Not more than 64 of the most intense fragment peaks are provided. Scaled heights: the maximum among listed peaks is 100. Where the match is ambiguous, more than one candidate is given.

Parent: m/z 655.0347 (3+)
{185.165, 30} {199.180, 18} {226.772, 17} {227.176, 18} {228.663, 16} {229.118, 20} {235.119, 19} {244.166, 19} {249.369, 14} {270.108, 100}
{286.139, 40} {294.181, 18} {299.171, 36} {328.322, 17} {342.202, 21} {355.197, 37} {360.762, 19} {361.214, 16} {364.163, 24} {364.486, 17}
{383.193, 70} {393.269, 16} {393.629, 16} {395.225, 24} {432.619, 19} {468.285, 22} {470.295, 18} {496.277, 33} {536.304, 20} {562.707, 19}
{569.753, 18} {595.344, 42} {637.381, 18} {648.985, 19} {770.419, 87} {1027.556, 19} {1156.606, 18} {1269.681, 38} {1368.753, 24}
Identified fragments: 270.11 b3, 770.42 y6, 383.19 b4, 595.34 b6, 286.14 internal-GDL, 1269.68 y10, 355.20 a4, 496.28 b5, 364.16 internal-PHE, 1368.75 y11, 468.29 a5, 342.20 internal-DLI, 229.12 internal-DL, 536.30 y4, 235.12 internal-PH, 1027.56 y8, 294.18 y2, 1156.61 y9, 199.18 internal-LI-CO, 227.18 internal-LI
Leading candidate: PGDLIVVIEEKPHELFK (99%)
Modified residues: none
Molecular formula: C92H147N21O26
Calculated mass: 1962.0826 Da
Precursor mass error: -0.2 ppm
Matched intensity: 65%
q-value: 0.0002
Source protein: Chaperone protein DnaJ (dnaJ, Q8KCD8)
Taxon: Chlorobaculum tepidum
Neutral mass: 1962.082 Da
Cleavage: one end was not made by the enzyme

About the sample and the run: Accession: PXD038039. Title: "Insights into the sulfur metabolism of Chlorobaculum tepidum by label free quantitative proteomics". Derived from Chlorobaculum tepidum TLS. The sample: material: whole cell lysate; time: 40 hours post incubation. Digestion: trypsin. Fragmentation was done with HCD.